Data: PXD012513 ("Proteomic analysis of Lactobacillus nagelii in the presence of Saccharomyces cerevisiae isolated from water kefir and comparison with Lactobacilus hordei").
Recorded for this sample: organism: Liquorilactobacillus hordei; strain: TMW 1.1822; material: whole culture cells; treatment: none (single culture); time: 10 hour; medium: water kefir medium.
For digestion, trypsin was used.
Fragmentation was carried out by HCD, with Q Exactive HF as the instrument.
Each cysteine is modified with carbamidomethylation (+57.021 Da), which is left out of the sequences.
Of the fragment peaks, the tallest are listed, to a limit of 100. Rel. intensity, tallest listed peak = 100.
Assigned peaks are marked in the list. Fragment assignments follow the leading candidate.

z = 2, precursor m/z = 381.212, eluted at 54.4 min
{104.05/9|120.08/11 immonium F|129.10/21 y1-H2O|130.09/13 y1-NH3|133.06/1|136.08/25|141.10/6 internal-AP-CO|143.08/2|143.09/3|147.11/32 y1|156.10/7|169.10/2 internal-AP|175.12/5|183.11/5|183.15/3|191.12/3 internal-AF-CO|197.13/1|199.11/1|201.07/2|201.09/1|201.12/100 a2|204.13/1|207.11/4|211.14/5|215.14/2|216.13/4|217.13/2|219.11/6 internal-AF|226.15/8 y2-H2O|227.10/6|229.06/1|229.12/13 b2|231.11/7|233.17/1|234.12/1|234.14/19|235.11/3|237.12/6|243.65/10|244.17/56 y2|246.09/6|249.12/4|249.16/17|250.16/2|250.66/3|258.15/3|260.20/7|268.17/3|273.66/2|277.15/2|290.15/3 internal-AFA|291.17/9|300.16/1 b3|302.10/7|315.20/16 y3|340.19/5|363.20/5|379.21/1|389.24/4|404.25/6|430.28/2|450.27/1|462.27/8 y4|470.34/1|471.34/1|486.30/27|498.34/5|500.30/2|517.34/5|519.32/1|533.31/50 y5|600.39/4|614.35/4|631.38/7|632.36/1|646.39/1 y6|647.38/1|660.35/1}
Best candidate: DIAFAPK
Assignment confidence: 99%
Modified residues: none
Molecular formula: C36H56N8O10
Intensity explained: 55%
Cleavages seen: 6 of 6
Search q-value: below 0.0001
Source protein: Energy-coupling factor transporter ATP-binding protein EcfA2 (BSQ49_01690, A0A3Q8CAL7)
Species: Liquorilactobacillus hordei
Order not shown by the fragments: none